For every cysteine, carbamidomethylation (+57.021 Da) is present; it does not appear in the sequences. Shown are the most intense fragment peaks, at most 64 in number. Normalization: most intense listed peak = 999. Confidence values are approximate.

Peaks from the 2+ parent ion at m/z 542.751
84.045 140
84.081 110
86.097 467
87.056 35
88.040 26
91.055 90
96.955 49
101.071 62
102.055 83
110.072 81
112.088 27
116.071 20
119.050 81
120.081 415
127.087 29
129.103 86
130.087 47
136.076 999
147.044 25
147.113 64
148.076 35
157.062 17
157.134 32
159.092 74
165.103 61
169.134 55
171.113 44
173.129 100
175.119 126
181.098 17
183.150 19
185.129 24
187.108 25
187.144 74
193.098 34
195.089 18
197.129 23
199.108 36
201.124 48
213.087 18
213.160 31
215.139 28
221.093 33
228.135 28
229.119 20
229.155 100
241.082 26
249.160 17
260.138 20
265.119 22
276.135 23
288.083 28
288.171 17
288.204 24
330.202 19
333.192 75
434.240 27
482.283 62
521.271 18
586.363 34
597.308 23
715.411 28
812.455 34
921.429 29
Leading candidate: YGDDLSTWK
Chance of being right: 50%
Other contenders: YGDDISTWK [50%]
These differ only by I and L, which have the same mass.
Precursor neutral mass: 1083.487 Da
Fragment ions (best match):
84.045 140 ?
84.081 110 immonium K-NH3
86.097 467 immonium L/I
87.056 35 ?
88.040 26 immonium D
91.055 90 ?
96.955 49 ?
101.071 62 ?
102.055 83 ?
110.072 81 ?
112.088 27 ?
116.071 20 ?
119.050 81 ?
120.081 415 ?
127.087 29 ?
129.103 86 y1-H2O
130.087 47 y1-NH3
136.076 999 immonium Y
147.044 25 ?
147.113 64 y1
148.076 35 ?
157.062 17 ?
157.134 32 ?
159.092 74 immonium W
165.103 61 ?
169.134 55 ?
171.113 44 ?
173.129 100 internal LS-CO
175.119 126 ?
181.098 17 ?
183.150 19 ?
185.129 24 ?
187.108 25 ?
187.144 74 ?
193.098 34 a2
195.089 18 ?
197.129 23 ?
199.108 36 ?
201.124 48 internal LS
213.087 18 ?
213.160 31 ?
215.139 28 ?
221.093 33 b2
228.135 28 ?
229.119 20 internal DL
229.155 100 ?
241.082 26 ?
249.160 17 ?
260.138 20 ?
265.119 22 ?
276.135 23 ?
288.083 28 internal GDD
288.171 17 ?
288.204 24 ?
330.202 19 ?
333.192 75 y2
434.240 27 y3
482.283 62 ?
521.271 18 y4
586.363 34 ?
597.308 23 ?
715.411 28 ?
812.455 34 ?
921.429 29 y8

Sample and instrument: Proteins were subjected to digestion with trypsin. Ions fragmented via HCD.